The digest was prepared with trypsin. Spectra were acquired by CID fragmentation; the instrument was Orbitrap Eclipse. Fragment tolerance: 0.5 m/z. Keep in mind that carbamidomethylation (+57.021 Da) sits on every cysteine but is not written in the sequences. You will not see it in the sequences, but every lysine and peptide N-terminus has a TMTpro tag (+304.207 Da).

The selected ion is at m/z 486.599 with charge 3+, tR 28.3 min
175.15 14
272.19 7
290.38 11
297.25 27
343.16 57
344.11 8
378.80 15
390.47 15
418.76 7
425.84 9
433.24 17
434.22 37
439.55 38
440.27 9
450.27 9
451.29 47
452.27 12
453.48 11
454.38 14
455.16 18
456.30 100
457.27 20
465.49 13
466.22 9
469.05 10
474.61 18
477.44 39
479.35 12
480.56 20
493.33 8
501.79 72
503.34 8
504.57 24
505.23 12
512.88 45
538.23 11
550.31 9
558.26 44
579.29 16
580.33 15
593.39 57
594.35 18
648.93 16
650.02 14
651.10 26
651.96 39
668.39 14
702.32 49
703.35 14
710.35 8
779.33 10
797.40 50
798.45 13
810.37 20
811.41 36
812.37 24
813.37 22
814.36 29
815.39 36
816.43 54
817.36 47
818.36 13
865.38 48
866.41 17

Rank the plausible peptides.
EGPNYHIAPR
Probability correct: 99%

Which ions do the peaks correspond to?
175.15 is y1 | 272.19 is y2 | 343.16 is y3 | 456.30 is y4 | 593.39 is y5 | 297.25 is y5^2 | 378.80 is y6^2 | 512.88 is y9^2 | 434.22 is b1 | 702.32 is b4 | 865.38 is b5 | 433.24 is b5^2 | 501.79 is b6^2 | 558.26 is b7^2 | 480.56 is p-18^3 | 457.27 is y4 iso1 | 594.35 is y5 iso1 | 703.35 is b4 iso1 | 866.41 is b5 iso1

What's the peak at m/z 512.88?
m/z 512.88 represents y9^2, namely the last 9 residues (GPNYHIAPR), charge 2+.

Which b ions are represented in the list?
b1, b4, b5, b6 and b7.

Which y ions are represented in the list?
y1, y2, y3, y4, y5, y6 and y9.

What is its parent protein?
Medium-wave-sensitive opsin 2 (OPN1MW2, P0DN77), residues 41 to 50 (other genes whose proteins hold it: 1).